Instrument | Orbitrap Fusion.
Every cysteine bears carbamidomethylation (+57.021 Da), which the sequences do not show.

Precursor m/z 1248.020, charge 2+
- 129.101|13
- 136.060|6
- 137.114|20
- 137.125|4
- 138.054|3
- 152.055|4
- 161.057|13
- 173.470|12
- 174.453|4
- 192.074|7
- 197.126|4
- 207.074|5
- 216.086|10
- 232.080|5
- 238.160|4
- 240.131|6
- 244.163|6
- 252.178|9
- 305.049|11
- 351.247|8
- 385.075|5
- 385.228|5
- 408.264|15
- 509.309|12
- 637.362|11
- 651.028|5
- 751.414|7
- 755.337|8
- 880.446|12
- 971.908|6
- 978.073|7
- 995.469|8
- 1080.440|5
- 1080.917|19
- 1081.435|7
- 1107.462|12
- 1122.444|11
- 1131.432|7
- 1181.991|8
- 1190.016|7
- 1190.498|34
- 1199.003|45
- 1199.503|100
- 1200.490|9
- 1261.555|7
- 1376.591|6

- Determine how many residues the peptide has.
  It has 22 residues.

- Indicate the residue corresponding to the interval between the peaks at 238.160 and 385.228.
  Between the peaks lies a gap of 147.068, matching phenylalanine (F), for which the residue mass is 147.068.

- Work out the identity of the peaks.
  y1-H2O at 137.11, b2 at 238.16, y3 at 351.25, b3 at 385.23, y4 at 408.26, y5 at 509.31, y7 at 637.36, y8 at 751.41, b7-H3PO4 at 755.34, y9 at 880.45, y10 at 995.47, y20-H3PO4^2 at 1080.44, parent-H3PO4^2 at 1199.00, parent-H3PO4^2+i at 1199.50, y12 at 1261.56, y13 at 1376.59

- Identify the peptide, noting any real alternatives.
    TK(+8.01)FAS(+79.97)DDEHDEHDENGATGPVK(+8.01) - 0.98

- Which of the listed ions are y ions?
  y3, y4, y5, y7, y8, y9, y10, y12 and y13.